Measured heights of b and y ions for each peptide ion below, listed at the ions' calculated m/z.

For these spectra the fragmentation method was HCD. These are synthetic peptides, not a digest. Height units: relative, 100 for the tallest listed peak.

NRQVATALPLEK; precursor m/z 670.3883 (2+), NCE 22
147.113[17] y1
271.151[4] b2
276.155[16] y2
371.204[3] b7^2+
427.746[6] b8^2+
476.272[13] b9^2+
486.292[81] y4
498.278[4] b4
569.315[4] b5
597.336[7] b11^2+
599.376[6] y5
741.400[16] b7
771.461[2] y7
842.498[2] y8
854.484[100] b8
1064.621[15] b10
1069.625[5] y10
1193.664[23] b11

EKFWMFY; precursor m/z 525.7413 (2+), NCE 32
182.081[100] y1
258.145[9] b2
329.150[44] y2
405.213[18] b3
591.293[6] b4
722.333[15] b5
869.401[6] b6

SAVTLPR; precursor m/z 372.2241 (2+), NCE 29
159.076[24] b2
175.119[19] y1
258.145[4] b3
272.172[16] y2
385.256[23] y3
486.303[100] y4
585.372[59] y5
656.409[4] y6

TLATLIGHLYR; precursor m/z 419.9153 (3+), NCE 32
175.119[13] y1
215.139[30] b2
286.176[9] b3
294.666[13] y4^2+
323.177[16] y5^2+
338.182[10] y2
379.719[18] y6^2+
436.261[11] y7^2+
451.266[16] y3
486.785[8] y8^2+
522.303[7] y9^2+
588.325[16] y4
645.347[100] y5
758.431[58] y6
871.515[21] y7
972.562[3] y8

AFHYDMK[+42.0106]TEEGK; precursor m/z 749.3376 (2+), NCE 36
147.113[23] y1
204.134[66] y2
219.113[3] b2
333.177[27] y3
356.172[100] b3
462.219[22] y4
468.208[1] b7^2+
518.732[2] b8^2+
519.235[12] b4
563.267[35] y5
634.262[28] b5
640.285[32] y10^2+
713.819[1] y11^2+
733.373[15] y6
765.302[15] b6
864.413[22] y7
935.408[14] b7
979.440[35] y8
1036.456[4] b8
1142.503[46] y9
1165.498[2] b9
1279.562[8] y10
1294.541[1] b10

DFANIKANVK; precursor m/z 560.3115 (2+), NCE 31
147.113[49] y1
246.181[11] y2
263.103[100] b2
334.140[31] b3
336.724[3] y6^2+
360.224[12] y3
393.745[28] y7^2+
429.264[87] y8^2+
431.261[36] y4
437.725[2] b8^2+
448.183[29] b4
502.798[56] y9^2+
559.356[60] y5
561.267[14] b5
672.440[34] y6
689.362[1] b6
760.399[7] b7
786.483[49] y7
857.520[56] y8
874.442[14] b8
973.510[9] b9

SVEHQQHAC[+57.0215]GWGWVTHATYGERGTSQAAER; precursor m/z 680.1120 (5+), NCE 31
175.119[21] y1
187.108[22] b2
304.162[2] y2
316.150[3] b3
375.199[3] y3
410.201[11] y8^2+
423.696[15] b7^2+
446.236[6] y4
453.209[6] b4
459.215[12] b8^2+
488.252[7] y9^2+
521.890[2] b13^3+
545.261[31] y15^3+
567.741[8] b10^2+
578.943[16] y16^3+
581.268[19] b5
611.966[6] y17^3+
634.281[5] b16^3+
660.781[4] b11^2+
662.816[17] y12^2+
673.993[4] y18^3+
689.291[36] b12^2+
693.000[11] y19^3+
709.326[11] b6
713.339[69] y13^2+
745.997[2] b19^3+
748.858[100] y14^2+
755.026[3] y20^3+
774.033[12] y21^3+
782.331[14] b13^2+
817.388[50] y15^2+
819.396[9] y8
827.377[14] y22^3+
831.865[9] b14^2+
846.385[7] b7
851.056[4] y23^3+
867.911[56] y16^2+
882.389[6] b15^2+
896.742[4] y24^3+
917.446[24] y17^2+
939.428[2] y25^3+
1010.485[7] y18^2+
1038.996[16] y19^2+
1132.036[2] y20^2+
1134.474[3] b10
1160.546[4] y21^2+
1161.561[3] y11
1377.575[4] b12